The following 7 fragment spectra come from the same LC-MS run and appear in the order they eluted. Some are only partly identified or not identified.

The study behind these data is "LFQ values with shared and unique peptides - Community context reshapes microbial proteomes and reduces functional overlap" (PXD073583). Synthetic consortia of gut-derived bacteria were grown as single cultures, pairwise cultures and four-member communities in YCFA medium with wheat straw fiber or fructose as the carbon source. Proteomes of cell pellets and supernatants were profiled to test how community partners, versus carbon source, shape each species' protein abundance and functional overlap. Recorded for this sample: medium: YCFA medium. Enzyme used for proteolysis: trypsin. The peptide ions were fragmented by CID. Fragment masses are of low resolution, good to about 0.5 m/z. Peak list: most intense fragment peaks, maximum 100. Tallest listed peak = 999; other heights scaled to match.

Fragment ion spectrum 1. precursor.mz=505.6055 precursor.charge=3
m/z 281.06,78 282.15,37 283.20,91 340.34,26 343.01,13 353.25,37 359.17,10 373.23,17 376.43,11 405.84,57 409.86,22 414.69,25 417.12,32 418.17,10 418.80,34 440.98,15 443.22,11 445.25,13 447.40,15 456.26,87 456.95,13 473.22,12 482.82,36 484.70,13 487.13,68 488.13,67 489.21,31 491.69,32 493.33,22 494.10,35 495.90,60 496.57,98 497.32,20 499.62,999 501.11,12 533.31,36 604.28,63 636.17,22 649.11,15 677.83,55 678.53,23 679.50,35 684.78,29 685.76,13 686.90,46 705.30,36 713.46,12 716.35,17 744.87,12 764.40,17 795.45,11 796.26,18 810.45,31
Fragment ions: no ion series assigned
Interpretation: unidentified

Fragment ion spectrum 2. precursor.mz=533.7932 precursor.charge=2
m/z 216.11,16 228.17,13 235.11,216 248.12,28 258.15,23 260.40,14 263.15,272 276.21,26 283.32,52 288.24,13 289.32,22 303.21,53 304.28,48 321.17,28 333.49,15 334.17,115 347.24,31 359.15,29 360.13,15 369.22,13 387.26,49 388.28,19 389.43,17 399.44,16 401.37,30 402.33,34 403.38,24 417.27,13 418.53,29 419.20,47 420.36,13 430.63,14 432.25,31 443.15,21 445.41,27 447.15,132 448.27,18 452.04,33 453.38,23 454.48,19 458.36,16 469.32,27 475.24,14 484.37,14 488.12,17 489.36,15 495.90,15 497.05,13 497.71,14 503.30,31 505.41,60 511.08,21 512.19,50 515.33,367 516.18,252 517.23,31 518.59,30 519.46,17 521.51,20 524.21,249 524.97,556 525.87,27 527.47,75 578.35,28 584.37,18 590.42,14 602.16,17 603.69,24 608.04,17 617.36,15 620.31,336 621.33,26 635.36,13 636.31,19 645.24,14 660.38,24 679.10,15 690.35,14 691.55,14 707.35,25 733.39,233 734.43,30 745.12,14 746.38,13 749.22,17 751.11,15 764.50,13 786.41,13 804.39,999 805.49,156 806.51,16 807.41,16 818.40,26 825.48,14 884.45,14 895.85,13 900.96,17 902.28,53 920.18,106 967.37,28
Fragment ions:
y3	303.21
y4	432.25
y6	620.31
y7	733.39
y8	804.39
b2	263.15
b3	334.17
b4	447.15
a2	235.11
a4	419.20
parent-H2O 2+	524.97
b4 isotope	448.27
y6 isotope	621.33
y7 isotope	734.43
y8 isotope	805.49
Interpretation: VYALSTEGVK, probability 0.90
Calculated monoisotopic mass: 1065.5706 Da | Order taken from the database: V1-Y2, S5-T6, G8-K10

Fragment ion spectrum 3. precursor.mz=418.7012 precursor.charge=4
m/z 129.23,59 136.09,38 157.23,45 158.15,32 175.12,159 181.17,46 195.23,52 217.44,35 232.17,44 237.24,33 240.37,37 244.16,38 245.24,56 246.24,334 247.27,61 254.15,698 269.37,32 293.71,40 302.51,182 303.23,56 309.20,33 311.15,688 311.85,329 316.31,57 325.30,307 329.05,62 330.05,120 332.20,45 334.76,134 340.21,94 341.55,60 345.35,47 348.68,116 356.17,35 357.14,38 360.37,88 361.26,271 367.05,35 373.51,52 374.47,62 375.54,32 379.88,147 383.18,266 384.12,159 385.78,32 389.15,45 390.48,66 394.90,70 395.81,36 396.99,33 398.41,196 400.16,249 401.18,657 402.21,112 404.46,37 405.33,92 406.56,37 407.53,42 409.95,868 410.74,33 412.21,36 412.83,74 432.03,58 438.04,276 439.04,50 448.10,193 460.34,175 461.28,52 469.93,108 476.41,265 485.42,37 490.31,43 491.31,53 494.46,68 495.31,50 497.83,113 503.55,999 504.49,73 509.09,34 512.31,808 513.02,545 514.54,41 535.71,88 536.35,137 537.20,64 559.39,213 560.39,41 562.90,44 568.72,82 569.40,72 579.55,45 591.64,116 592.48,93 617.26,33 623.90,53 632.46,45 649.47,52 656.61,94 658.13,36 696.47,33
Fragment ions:
y1	175.12
y2	246.24
y3	361.26
y4	490.31
y7 2+	448.10
y8 2+	512.31
y9 2+	568.72
y9 3+	379.88
b4	536.35
b5	649.47
b5 2+	325.30
b10 2+	656.61
b4 isotope	537.20
Interpretation: YKDEIEKFEEDAR, probability 0.90
Calculated monoisotopic mass: 1670.7788 Da | Order taken from the database: Y1-E4, K7-E9

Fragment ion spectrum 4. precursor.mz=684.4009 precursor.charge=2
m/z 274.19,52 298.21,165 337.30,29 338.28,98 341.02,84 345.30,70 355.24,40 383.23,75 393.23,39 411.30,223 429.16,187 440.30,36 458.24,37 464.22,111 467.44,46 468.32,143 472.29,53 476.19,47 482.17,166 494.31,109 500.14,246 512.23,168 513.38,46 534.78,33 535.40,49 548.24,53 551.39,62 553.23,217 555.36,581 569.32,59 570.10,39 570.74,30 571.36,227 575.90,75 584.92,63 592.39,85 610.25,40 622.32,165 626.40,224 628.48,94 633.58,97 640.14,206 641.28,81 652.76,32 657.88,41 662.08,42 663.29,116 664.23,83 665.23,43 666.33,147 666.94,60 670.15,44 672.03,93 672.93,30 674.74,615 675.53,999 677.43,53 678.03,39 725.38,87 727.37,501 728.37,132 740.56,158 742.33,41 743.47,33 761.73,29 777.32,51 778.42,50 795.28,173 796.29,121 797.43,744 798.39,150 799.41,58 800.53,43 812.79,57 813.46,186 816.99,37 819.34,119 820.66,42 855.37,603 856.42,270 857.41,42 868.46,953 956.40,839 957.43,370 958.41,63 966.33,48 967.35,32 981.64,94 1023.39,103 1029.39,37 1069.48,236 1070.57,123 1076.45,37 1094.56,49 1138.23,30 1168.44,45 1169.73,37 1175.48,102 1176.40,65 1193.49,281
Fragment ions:
y2	274.19
y3	345.30
y4	458.24
y5	555.36
y6	626.40
y7	740.56
y8	797.43
y9	868.46
y10	981.64
y12 2+	592.39
b6	571.36
b8	742.33
b9	813.46
b12	1094.56
y4-H2O	440.30
b6-H2O	553.23
b7-H2O	610.25
b8-NH3	725.38
a5	472.29
parent-H2O 2+	675.53
y8 isotope	798.39
Interpretation: LATTIAGNAPIAVR, probability 0.90
Calculated monoisotopic mass: 1366.7932 Da | Order taken from the database: L1-A2, V13-R14

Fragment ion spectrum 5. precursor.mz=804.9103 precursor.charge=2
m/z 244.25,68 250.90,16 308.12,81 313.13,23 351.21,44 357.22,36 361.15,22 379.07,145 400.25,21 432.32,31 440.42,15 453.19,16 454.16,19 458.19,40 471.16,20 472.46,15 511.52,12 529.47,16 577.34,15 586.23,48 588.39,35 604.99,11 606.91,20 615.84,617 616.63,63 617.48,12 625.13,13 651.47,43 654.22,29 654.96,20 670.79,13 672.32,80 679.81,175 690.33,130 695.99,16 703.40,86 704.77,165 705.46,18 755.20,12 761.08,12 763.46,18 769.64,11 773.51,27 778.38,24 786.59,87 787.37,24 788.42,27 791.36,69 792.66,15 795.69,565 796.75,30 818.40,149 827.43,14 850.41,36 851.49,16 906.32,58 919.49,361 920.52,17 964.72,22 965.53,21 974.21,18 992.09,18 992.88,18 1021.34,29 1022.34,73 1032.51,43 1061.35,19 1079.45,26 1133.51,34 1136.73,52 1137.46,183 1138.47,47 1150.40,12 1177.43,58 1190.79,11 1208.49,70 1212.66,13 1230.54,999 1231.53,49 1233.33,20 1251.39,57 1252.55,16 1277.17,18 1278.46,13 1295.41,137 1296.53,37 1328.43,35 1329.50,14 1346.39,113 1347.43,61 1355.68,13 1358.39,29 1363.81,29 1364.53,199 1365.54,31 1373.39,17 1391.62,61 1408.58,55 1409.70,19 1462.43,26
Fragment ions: no ion series assigned
Interpretation: unknown

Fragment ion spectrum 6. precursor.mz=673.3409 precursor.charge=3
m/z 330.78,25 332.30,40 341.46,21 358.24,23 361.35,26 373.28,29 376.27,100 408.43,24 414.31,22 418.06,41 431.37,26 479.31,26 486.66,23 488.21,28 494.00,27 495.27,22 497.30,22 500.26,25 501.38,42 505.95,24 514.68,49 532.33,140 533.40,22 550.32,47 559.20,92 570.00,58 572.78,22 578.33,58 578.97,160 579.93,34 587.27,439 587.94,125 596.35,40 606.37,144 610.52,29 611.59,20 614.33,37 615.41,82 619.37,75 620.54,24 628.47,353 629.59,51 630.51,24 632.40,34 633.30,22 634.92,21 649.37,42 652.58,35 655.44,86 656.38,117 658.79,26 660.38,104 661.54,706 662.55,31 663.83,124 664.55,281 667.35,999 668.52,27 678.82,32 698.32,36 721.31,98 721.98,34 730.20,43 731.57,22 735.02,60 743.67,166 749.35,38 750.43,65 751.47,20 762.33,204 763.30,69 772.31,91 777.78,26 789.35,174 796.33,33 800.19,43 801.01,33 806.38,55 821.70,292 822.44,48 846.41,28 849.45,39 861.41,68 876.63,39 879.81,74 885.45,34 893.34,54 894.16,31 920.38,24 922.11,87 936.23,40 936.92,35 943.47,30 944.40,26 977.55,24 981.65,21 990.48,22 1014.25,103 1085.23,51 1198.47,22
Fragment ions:
y3	376.27
y5	532.33
y8	846.41
y13 2+	615.41
b6	559.20
b8	789.35
b10	943.47
b13 2+	587.27
b17 2+	772.31
y3-H2O	358.24
y13-H2O 2+	606.37
y15-H2O 2+	721.31
y6 or b7	660.38
parent-H2O 3+	667.35
y5 isotope	533.40
Interpretation: LGAFGLTEPGAGTDAQGVQTK, probability 0.90
Calculated monoisotopic mass: 2017.0116 Da | Order taken from the database: L1-L6, T7-E8, P9-G10, A11-T13, D14-Q16, Q19-K21

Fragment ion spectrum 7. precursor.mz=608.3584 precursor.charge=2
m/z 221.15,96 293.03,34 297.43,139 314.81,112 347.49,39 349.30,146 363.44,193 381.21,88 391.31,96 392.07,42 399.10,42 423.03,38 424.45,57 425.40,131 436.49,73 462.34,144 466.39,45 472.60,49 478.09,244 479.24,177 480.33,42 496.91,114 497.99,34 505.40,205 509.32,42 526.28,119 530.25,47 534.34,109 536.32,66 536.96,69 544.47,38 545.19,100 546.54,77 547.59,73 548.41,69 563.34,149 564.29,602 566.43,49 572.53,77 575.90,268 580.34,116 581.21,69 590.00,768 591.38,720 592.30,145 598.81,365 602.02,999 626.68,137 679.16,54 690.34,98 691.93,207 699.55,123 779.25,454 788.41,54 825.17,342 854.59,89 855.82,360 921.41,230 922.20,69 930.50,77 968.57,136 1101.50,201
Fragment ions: no ion series assigned
Interpretation: no reliable match